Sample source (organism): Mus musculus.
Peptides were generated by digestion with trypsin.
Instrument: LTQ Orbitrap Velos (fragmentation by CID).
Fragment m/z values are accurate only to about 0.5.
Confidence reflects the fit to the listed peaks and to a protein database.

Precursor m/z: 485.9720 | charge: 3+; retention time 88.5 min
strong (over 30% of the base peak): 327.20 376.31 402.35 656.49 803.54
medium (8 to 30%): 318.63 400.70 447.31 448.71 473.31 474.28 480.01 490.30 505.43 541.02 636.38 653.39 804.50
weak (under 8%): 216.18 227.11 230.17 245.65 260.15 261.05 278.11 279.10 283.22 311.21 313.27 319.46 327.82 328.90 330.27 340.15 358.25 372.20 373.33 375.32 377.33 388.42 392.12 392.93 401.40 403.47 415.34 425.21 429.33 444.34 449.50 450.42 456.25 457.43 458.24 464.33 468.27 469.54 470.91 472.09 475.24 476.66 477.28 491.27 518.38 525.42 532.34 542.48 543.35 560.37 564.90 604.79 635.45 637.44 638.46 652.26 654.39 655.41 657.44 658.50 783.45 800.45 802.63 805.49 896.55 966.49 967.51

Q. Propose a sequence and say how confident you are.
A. (tmt)-LLSLFYNK(tmt), 99%

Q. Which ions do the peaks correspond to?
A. 376.31 -> y(1), 490.30 -> y(2), 245.65 -> y(2)²⁺, 653.39 -> y(3), 327.20 -> y(3)²⁺, 400.70 -> y(4)²⁺, 543.35 -> b(3), 656.49 -> b(4), 803.54 -> b(5), 402.35 -> b(5)²⁺, 966.49 -> b(6), 541.02 -> b(7)²⁺, 473.31 -> y(2)-NH3, 636.38 -> y(3)-NH3, 783.45 -> y(4)-NH3, 480.01 -> prec-H2O³⁺, 377.33 -> y(1) M+1, 491.27 -> y(2) M+1, 637.44 -> y(3)-NH3 M+1, 654.39 -> y(3) M+1, 657.44 -> b(4) M+1, 804.50 -> b(5) M+1, 967.51 -> b(6) M+1

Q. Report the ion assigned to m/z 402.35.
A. m/z 402.35 represents b(5)²⁺, namely the first 5 residues (LLSLF), charge 2+.

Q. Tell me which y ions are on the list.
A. y1, y2, y3 and y4.

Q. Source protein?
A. Transmembrane protein 135 (Tmem135, Q9CYV5), residues 288 to 295.